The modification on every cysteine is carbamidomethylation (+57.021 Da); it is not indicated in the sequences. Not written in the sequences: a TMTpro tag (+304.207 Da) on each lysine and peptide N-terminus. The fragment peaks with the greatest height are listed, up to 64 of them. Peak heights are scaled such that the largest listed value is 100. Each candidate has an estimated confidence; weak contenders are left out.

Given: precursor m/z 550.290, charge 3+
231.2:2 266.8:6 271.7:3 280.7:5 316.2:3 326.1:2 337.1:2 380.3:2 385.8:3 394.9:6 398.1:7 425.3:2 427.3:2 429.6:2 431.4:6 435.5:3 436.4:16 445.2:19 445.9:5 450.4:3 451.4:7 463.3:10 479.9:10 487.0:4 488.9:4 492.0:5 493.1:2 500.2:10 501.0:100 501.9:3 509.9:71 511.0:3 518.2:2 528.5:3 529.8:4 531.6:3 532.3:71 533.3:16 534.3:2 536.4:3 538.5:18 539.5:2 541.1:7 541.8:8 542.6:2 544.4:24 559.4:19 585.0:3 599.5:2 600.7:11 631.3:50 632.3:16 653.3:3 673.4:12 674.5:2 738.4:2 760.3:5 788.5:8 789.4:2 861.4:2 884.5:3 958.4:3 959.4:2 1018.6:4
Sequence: GTPLDTEVPMER
Chance of being right: 99%
Modified residues: only the fixed ones
Theoretical neutral mass: 1647.8463 Da
Cleavages seen: 6 of 11
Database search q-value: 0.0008
Protein: Pyruvate carboxylase, mitochondrial (PC, P11498)
Organism: Homo sapiens
Order not fixed by the main ion series: G1-T2, P3-L4, P9-R12
Ions assigned: y4 (532.3); y5 (631.3); y5²⁺ (316.2); y6 (760.3); y7 (861.4); y7²⁺ (431.4); y8²⁺ (488.9); b2 (463.3); b5 (788.5); b7 (1018.6); b7²⁺ (509.9); b8²⁺ (559.4); y8-H2O (958.4); y8-H2O²⁺ (479.9); b6-H2O²⁺ (436.4); b7-H2O²⁺ (501.0); b2-H2O or b6²⁺ (445.2); b4 or b10²⁺ (673.4); parent-H2O³⁺ (544.4); y4 13C (533.3); y5 13C (632.3); b5 13C (789.4)

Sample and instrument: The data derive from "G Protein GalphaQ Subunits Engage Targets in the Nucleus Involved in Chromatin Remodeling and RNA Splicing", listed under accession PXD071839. The biological source of the sample is Homo sapiens. The sample: strain: HEK293A; material: cells; extract: streptavidin pulldown of biotinylated proteins; multiplexed conditions: Galphaq(Q209L)-TurboID, Galphaq(wild type)-TurboID, TurboID-CaaX control. Peptides were produced with trypsin as the protease. The peptide ions were fragmented by CID; the mass spectrometer was Orbitrap Fusion. Fragments were measured at unit resolution, so match them within 0.5 m/z.